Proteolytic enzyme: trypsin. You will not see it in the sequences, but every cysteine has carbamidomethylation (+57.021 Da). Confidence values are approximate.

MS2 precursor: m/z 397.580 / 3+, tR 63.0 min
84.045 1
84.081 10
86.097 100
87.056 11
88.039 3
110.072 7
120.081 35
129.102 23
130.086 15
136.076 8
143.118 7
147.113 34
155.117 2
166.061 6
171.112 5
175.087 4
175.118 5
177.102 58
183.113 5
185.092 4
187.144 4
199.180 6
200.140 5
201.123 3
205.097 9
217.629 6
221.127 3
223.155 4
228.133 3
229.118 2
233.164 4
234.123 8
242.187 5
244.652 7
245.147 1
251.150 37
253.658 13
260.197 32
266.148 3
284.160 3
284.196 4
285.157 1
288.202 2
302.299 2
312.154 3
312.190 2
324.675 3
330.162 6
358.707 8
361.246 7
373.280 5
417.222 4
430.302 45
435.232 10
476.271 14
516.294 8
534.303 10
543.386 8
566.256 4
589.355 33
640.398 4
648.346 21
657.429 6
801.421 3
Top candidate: LHPSVNLGIIK (50%); or LHPSVNIGIIK (50%)
Neutral mass: 1189.718 Da
Explained peaks, assuming the first: immonium K-NH3 = 84.081, immonium L/I = 86.097, immonium N = 87.056, immonium H = 110.072, y1-H2O = 129.102, y1-NH3 = 130.086, internal LG-CO = 143.118, y1 = 147.113, internal LG = 171.112, internal PS = 185.092, y3(2+) = 187.144, internal NL-CO = 200.140, a2 = 223.155, internal NL = 228.133, y2-H2O = 242.187, b2 = 251.150, y2 = 260.197, internal PSV-H2O = 266.148, internal PSV = 284.160, internal LGI = 284.196, internal NLG = 285.157, b6(2+) = 324.675, y3 = 373.280, b4-H2O = 417.222, y4 = 430.302, b4 = 435.232, b5-H2O = 516.294, b5 = 534.303, y5 = 543.386, y6-NH3 = 640.398, b6 = 648.346, y6 = 657.429, b8-NH3 = 801.421